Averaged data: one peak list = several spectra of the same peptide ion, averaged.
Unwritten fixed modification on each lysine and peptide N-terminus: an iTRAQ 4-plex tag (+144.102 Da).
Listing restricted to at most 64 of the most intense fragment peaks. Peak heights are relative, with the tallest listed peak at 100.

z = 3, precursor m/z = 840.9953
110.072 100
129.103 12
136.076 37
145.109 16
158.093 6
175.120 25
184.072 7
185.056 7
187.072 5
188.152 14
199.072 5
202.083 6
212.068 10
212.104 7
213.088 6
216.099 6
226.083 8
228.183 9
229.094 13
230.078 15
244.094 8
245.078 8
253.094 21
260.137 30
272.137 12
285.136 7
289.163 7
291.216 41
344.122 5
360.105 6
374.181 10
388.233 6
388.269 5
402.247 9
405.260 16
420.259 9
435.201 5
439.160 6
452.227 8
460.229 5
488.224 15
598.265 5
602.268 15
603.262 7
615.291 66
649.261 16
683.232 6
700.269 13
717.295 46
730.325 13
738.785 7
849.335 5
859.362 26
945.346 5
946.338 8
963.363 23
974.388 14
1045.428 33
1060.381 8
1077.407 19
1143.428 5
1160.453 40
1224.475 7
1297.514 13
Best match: DNNNDMDNFHDADEDYYNR [99%]
PTMs: only the fixed ones
Calculated mass: 2519.9642 Da
Intensity explained: 79%
Backbone bonds with an ion: 17 of 18
Marked peaks:
110.072 100 imm(H)
129.103 12 unknown
136.076 37 imm(Y)
145.109 16 tag ion
158.093 6 y1-NH3
175.120 25 y1
184.072 7 unknown
185.056 7 unknown
187.072 5 DA internal
188.152 14 unknown
199.072 5 unknown
202.083 6 ND-CO internal
212.068 10 unknown
212.104 7 unknown
213.088 6 unknown
216.099 6 unknown
226.083 8 unknown
228.183 9 unknown
229.094 13 NN internal
230.078 15 ND internal
244.094 8 unknown
245.078 8 DE internal
253.094 21 HD internal
260.137 30 b1
272.137 12 y2-NH3
285.136 7 FH internal
289.163 7 y2
291.216 41 unknown
344.122 5 NND internal
360.105 6 DED internal
374.181 10 b2
388.233 6 unknown
388.269 5 unknown
402.247 9 unknown
405.260 16 unknown
420.259 9 unknown
435.201 5 y3-NH3
439.160 6 HDAD internal
452.227 8 y3
460.229 5 a3
488.224 15 b3
598.265 5 y4-NH3
602.268 15 b4
603.262 7 b4 13C
615.291 66 y4
649.261 16 y10^2+
683.232 6 unknown
700.269 13 b5-NH3
717.295 46 b5
730.325 13 y5
738.785 7 b11^2+
849.335 5 unknown
859.362 26 y6
945.346 5 b7-H2O
946.338 8 b7-NH3
963.363 23 b7
974.388 14 y7
1045.428 33 y8
1060.381 8 b8-NH3
1077.407 19 b8
1143.428 5 y9-NH3
1160.453 40 y9
1224.475 7 b9
1297.514 13 y10

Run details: Sample from Plasmodium falciparum. Note that fragmentation was by HCD.